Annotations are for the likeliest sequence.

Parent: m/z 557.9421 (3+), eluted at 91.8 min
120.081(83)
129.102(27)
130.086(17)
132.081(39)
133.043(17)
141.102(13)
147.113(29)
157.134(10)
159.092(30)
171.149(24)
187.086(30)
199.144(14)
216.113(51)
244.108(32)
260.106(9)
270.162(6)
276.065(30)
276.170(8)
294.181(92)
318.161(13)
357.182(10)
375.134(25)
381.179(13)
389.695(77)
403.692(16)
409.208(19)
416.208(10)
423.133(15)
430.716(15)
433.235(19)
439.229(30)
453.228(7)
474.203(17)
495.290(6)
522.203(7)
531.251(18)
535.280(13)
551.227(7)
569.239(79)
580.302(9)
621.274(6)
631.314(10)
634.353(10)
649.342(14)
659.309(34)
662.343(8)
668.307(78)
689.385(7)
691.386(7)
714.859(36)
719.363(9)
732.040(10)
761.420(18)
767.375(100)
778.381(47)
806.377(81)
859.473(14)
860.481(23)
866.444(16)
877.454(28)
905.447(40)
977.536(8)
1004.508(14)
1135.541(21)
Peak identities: 147.113 y(1) +K, 294.181 y(2) +F, 409.208 y(3) +D, 569.239 y(4) +C(cam), 668.307 y(5) +V, 767.375 y(6) +V, 866.444 y(7) +V, 649.342 y(10) 2+ +RQF, 714.859 y(11) 2+ +M, 244.108 b(2) +GW, 531.251 b(4) +MR, 659.309 b(5) +Q, 806.377 b(6) +F, 403.692 b(6) 2+, 905.447 b(7) +V, 453.228 b(7) 2+, 1004.508 b(8) +V, 129.102 y(1)-H2O, 130.086 y(1)-NH3, 276.170 y(2)-H2O, 551.227 y(4)-H2O, 216.113 a(2), 631.314 a(5), 778.381 a(6), 877.454 a(7), 171.149 internal VV-CO, 199.144 internal VV, 260.106 internal VC(cam), 276.065 internal C(cam)D, 375.134 internal VC(cam)D, 416.208 internal MRQ, 423.133 internal C(cam)DF, 474.203 internal VVC(cam)D, 522.203 internal VC(cam)DF, 120.081 imm. F, 133.043 imm. C(cam), 159.092 imm. W
Putative peptide: GWMRQFVVVC(cam)DFK
Probability: 99%
PTMs: carbamidomethylation on C10; Mass error: -1.0 ppm; Share of listed intensity explained: 73%; Bonds covered: 11 of 12; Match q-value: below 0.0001; From protein: non-specific serine/threonine protein kinase (LOC113507599, A0A7E5WZD4); Location: 1193-1205

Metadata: The sample derives from Trichoplusia ni. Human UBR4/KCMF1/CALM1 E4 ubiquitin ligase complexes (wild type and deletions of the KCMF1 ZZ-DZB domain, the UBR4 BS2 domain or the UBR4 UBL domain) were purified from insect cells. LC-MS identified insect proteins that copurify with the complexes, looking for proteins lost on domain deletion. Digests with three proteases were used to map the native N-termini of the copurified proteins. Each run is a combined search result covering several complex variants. Sample details: strain: High Five cells; material: purified recombinant human UBR4/KCMF1/CALM1 complex with copurified insect proteins; extract: HisTrap affinity and size-exclusion purification. Protease for the digest: trypsin. Mass spectrometer: Orbitrap Exploris 480. Fragmentation method: HCD.